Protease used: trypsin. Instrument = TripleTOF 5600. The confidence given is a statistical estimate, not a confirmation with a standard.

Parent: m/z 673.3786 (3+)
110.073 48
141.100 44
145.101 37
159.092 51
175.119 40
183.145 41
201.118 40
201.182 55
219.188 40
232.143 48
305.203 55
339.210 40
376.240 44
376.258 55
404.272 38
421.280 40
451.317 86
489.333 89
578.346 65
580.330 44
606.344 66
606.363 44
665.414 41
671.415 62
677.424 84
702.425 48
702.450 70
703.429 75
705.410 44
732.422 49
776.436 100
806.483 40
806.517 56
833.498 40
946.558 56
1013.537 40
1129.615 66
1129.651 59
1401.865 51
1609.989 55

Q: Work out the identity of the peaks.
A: 175.12 y1 +R; 232.14 y2 +G; 671.42 y6; 1129.62 y11; 606.34 b3 +(itraq8)-DSV; 705.41 b4 +V; 776.44 b5 +A; 946.56 b7 +LG; 578.35 a3; 159.09 immonium W

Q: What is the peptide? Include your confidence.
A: (itraq8)-DSVVALGGASWNVLLGR
Conf.: almost certain